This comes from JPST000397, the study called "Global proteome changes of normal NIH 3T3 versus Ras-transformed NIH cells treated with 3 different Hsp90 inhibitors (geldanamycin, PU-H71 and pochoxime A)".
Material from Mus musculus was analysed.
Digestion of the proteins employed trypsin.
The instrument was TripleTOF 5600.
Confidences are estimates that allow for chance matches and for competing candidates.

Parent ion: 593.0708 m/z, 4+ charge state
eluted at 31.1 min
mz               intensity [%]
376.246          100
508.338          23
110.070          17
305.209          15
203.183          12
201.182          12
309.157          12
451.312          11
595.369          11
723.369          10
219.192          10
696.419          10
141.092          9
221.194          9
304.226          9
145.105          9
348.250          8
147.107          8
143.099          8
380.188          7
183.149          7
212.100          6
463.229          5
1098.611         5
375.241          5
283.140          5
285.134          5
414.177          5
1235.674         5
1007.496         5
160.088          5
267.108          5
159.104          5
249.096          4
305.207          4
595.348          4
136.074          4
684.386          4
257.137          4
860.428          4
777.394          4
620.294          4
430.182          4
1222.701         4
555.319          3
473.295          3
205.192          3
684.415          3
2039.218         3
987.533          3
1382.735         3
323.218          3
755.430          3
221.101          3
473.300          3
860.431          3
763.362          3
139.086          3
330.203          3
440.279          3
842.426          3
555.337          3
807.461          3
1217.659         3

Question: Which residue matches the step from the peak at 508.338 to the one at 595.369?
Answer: The gap amounts to 87.031; the matching residue is serine (S) at residue mass 87.032.

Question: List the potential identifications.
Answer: (itraq8)-APPNATLEHFYQTSGK(itraq8)
ID confidence: 99%
Other possibilities: none

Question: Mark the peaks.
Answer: y1+ = 451.31 | y2+ = 508.34 | y3+ = 595.37 | y4+ = 696.42 | y6+ = 987.53 | b1+ = 376.25 | b2+ = 473.30 | b4+ = 684.39 | b5+ = 755.43 | b8+ = 1098.61 | b9+ = 1235.67 | b10+ = 1382.74 | y5-NH3+ = 807.46 | b9-H2O+ = 1217.66 | a1+ = 348.25 | int. PN = 212.10 | int. EH-H2O = 249.10 | int. HF-CO = 257.14 | int. EH = 267.11 | int. PNA = 283.14 | int. HF = 285.13 | int. PPN = 309.16 | int. LEH = 380.19 | int. EHF = 414.18 | imm H = 110.07 | imm Y = 136.07 | tag ion = 305.21

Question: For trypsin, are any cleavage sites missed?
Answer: Zero.

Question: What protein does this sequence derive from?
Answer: Ceramide synthase 2 (Cers2, Q924Z4), residues 78 to 93.

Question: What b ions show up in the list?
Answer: b1, b2, b4, b5, b8, b9 and b10.